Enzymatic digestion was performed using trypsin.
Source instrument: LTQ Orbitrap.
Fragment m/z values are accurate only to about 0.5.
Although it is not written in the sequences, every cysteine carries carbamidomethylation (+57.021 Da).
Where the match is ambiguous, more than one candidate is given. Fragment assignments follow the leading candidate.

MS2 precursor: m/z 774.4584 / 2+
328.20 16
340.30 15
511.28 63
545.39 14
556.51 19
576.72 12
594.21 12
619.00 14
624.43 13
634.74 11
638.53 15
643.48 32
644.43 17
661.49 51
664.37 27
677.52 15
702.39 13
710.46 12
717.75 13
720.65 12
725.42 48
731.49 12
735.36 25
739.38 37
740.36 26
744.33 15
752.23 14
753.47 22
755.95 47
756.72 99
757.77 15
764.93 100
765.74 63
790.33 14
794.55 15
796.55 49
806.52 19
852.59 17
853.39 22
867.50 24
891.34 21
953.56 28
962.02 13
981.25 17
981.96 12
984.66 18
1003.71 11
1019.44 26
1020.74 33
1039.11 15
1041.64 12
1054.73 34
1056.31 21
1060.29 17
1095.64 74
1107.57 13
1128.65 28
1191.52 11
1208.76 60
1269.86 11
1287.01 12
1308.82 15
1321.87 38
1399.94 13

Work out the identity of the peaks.
511.28,y5
624.43,y6 +L
725.42,y7 +T
796.55,y8 +A
867.50,y9 +A
1095.64,y11 +NN
1208.76,y12 +I
1321.87,y13 +L
661.49,y13 2+
340.30,b3 +LLL
1308.82,b13
664.37,b6-NH3
806.52,b8-NH3

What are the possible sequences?
LLLINNAATLGDVSK(+6)
ID confidence: 99%

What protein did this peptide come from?
Sepiapterin reductase (Spr, Q64105), residues 96 to 110.

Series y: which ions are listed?
y5, y6, y7, y8, y9, y11, y12 and y13.

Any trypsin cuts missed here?
Zero.